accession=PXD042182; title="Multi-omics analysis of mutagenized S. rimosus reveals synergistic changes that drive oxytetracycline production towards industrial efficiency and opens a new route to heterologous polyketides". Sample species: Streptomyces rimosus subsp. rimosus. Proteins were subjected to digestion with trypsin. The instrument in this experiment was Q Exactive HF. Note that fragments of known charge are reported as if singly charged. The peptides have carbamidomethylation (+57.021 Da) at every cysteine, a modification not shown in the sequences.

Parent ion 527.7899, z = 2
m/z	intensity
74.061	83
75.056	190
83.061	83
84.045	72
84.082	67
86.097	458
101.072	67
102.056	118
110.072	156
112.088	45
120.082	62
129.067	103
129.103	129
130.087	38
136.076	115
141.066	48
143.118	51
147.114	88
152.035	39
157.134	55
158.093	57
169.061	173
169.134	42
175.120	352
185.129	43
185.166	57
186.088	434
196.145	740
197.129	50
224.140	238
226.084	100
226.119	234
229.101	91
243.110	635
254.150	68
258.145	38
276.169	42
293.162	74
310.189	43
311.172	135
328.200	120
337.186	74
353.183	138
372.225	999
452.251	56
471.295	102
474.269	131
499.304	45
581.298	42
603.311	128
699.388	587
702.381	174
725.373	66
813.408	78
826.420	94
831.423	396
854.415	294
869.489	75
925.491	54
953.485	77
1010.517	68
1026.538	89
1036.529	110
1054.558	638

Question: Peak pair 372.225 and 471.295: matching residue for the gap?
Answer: The step is 99.070; valine (V) has residue mass 99.068 and matches it.

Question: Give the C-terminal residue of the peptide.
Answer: K (lysine).

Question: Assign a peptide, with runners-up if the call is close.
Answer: GQGLPMVPQK
Confidence: near certain
Next best: -

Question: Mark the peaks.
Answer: 147.114: y1 +K, 372.225: y3 +PQ, 471.295: y4 +V, 699.388: y6 +PM, 869.489: y8 +GL, 186.088: b2 +GQ, 243.110: b3 +G, 129.103: y1-H2O, 130.087: y1-NH3, 258.145: y2-NH3, 169.061: b2-NH3, 226.084: b3-NH3, 158.093: a2, 84.045: immonium Q-NH3, 84.082: immonium K-NH3, 86.097: immonium L/I, 101.072: immonium Q